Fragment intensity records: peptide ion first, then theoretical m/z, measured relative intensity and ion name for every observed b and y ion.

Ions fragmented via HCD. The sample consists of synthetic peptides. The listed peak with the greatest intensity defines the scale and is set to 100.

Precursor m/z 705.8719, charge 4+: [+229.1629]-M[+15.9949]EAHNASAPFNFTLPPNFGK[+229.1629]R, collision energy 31
175.119 4 y1
357.676 14 b4(2+)
414.697 41 b5(2+)
450.216 36 b6(2+)
474.285 2 y6(2+)
493.732 28 b7(2+)
506.248 9 b2
522.811 45 y7(2+)
529.250 22 b8(2+)
577.285 7 b3
577.777 3 b9(2+)
579.353 14 y8(2+)
588.665 25 y13(3+)
612.344 5 y14(3+)
629.877 32 y9(2+)
651.311 4 b10(2+)
703.411 27 y10(2+)
708.332 6 b11(2+)
714.344 8 b4
760.433 39 y11(2+)
781.867 3 b12(2+)
832.390 2 b13(2+)
833.967 21 y12(2+)
882.493 100 y13(2+)
899.424 3 b6
918.012 14 y14(2+)
961.528 22 y15(2+)
986.456 6 b7
997.047 9 y16(2+)
1044.615 33 y7
1054.068 3 y17(2+)
1057.493 20 b8
1157.699 3 y8
1258.747 3 y9

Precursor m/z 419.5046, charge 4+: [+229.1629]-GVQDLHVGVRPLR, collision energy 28
175.119 6 y1
287.192 6 b1
311.863 57 y8(3+)
349.227 26 y6(2+)
349.558 74 y9(3+)
385.256 10 y3
386.260 29 b2
387.900 3 y10(3+)
398.761 89 y7(2+)
430.921 4 b10(3+)
440.248 11 b6(2+)
467.291 100 y8(2+)
489.782 2 b7(2+)
500.966 2 b12(3+)
514.319 11 b3
518.293 2 b8(2+)
523.833 22 y9(2+)
581.346 30 y10(2+)
629.346 87 b4
645.375 5 y11(2+)
645.878 3 b10(2+)
697.447 2 y6
742.430 15 b5

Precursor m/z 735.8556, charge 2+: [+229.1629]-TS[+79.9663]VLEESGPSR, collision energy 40
175.119 76 y1
331.218 57 b1
359.204 22 y3
416.225 27 y4
498.216 12 b2
503.257 100 y5
597.285 7 b3
632.300 53 y6
710.369 7 b4
761.342 19 y7
874.427 28 y8
973.495 31 y9

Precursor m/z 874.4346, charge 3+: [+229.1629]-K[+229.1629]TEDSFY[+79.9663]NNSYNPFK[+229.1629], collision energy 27
294.218 3 b1(2+)
310.702 7 y3(2+)
367.724 7 y4(2+)
376.276 25 y1
409.263 6 b3(2+)
466.776 59 b4(2+)
510.292 8 b5(2+)
523.344 8 y2
583.827 12 b6(2+)
587.428 2 b1
620.397 100 y3
705.341 16 b7(2+)
734.440 44 y4
762.363 16 b8(2+)
819.384 34 b9(2+)
845.379 3 y11(2+)
862.900 25 b10(2+)
897.503 21 y5
932.545 5 b4
944.432 17 b11(2+)
984.535 13 y6
1001.453 92 b12(2+)
1098.578 4 y7
1212.621 3 y8
1689.751 5 y11

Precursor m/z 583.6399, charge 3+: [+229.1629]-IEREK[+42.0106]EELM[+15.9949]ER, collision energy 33
175.119 100 y1
304.162 13 y2
314.703 21 b3(2+)
343.254 9 b1
379.224 14 b4(2+)
451.197 6 y3
464.277 8 b5(2+)
472.297 17 b2
496.740 3 y7(2+)
528.798 29 b6(2+)
564.281 29 y4
593.319 81 b7(2+)
639.311 9 y9(2+)
649.861 55 b8(2+)
693.324 17 y5
703.833 4 y10(2+)
723.379 27 b9(2+)
757.441 33 b4
787.900 26 b10(2+)
822.366 11 y6
992.472 3 y7

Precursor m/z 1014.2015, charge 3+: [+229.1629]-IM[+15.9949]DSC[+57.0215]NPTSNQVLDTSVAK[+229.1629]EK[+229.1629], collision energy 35
343.254 34 b1
376.276 47 y1
431.792 7 y3(2+)
467.310 12 y4(2+)
490.290 8 b2
505.318 33 y2
516.845 3 y5(2+)
560.361 14 y6(2+)
605.317 28 b3
610.884 72 y7(2+)
668.398 15 y8(2+)
692.349 16 b4
724.940 20 y9(2+)
774.474 7 y10(2+)
838.503 6 y11(2+)
852.379 24 b5
862.576 29 y3
895.525 6 y12(2+)
933.613 55 y4
939.041 11 y13(2+)
966.422 100 b6
1032.682 24 y5
1038.091 24 y15(2+)
1095.113 6 y16(2+)
1119.714 32 y6
1164.523 13 b8
1218.644 5 y18(2+)
1220.761 46 y7
1251.555 8 b9
1335.788 58 y8
1365.598 8 b10
1448.872 65 y9
1493.656 5 b11
1547.941 20 y10
1676.000 5 y11
1790.042 6 y12
1820.836 7 b14

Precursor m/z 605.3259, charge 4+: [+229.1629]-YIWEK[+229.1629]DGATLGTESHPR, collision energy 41
175.119 72 y1
205.119 7 y3(2+)
248.635 4 y4(2+)
272.172 76 y2
392.191 4 y7(2+)
393.234 50 b1
409.231 21 y3
496.263 67 y4
506.318 66 b2
533.288 5 y13(3+)
589.852 34 b5(2+)
625.305 33 y5
647.366 81 b6(2+)
675.877 100 b7(2+)
692.397 29 b3
711.395 78 b8(2+)
726.353 24 y6
761.919 41 b9(2+)
783.374 96 y7
821.440 20 b4
846.972 8 b11(2+)
896.458 19 y8

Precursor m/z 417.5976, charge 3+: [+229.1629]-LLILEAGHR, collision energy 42
156.593 4 y2(2+)
175.119 27 y1
185.103 4 y3(2+)
220.622 2 y4(2+)
312.178 4 y2
343.254 68 b1
369.199 14 y3
440.236 27 y4
456.338 100 b2
569.279 19 y5
569.422 37 b3
682.363 6 y6
682.506 5 b4

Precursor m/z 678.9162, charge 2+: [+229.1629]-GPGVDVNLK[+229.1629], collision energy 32
287.192 52 b1
376.276 48 y1
384.244 3 b2
441.266 8 b3
489.360 17 y2
535.824 19 y8(2+)
540.334 23 b4
603.403 26 y3
655.361 100 b5
702.471 83 y4
754.430 15 b6
817.498 25 y5
868.473 20 b7
916.567 5 y6
973.588 4 y7
981.557 14 b8
1070.641 24 y8

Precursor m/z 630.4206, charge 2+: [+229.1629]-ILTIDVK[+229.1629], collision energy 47
343.254 100 b1
376.276 48 y1
456.338 39 b2
475.344 51 y2
557.386 22 b3
590.371 13 y3
670.470 3 b4
703.455 4 y4
785.497 17 b5
804.503 5 y5
917.587 3 y6

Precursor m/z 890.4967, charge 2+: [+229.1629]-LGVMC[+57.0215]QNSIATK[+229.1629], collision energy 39
343.254 59 b1
376.276 45 y1
400.276 100 b2
477.323 36 y2
499.344 75 b3
548.361 40 y3
630.385 50 b4
661.445 11 y4
748.477 9 y5
790.415 15 b5
862.520 8 y6
918.474 13 b6
990.578 2 y7
1032.517 20 b7
1119.549 15 b8
1150.609 3 y8
1232.633 5 b9
1281.649 2 y9
1437.739 2 y11

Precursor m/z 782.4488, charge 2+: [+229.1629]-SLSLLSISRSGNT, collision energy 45
120.066 2 y1
234.108 3 y2
317.202 100 b1
378.162 1 y4
430.286 44 b2
517.318 97 b3
524.293 2 y10(2+)
534.263 5 y5
593.871 3 b9(2+)
621.295 5 y6
630.402 74 b4
637.388 2 b10(2+)
722.920 2 b12(2+)
734.379 3 y7
743.486 39 b5
821.411 7 y8
830.518 30 b6
934.495 6 y9
943.603 1 b7
1030.635 3 b8
1047.579 4 y10
1134.611 6 y11
1247.695 2 y12

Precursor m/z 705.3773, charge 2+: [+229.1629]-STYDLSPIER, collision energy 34
175.119 82 y1
304.162 5 y2
317.202 22 b1
418.250 14 b2
514.298 13 y4
581.313 8 b3
601.330 9 y5
696.340 100 b4
714.414 77 y6
809.424 15 b5
829.441 5 y7
896.456 30 b6
992.505 5 y8
993.509 5 b7
1093.552 7 y9
1106.593 4 b8
1235.636 10 b9

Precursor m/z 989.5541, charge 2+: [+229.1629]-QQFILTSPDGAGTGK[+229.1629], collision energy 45
358.229 76 b1
376.276 17 y1
433.297 19 y2
486.287 100 b2
534.345 9 y3
591.366 13 y4
633.356 74 b3
662.403 6 y5
719.425 23 y6
746.440 28 b4
834.452 3 y7
859.524 11 b5
931.505 8 y8
960.572 2 b6
1018.537 3 y9
1119.584 1 y10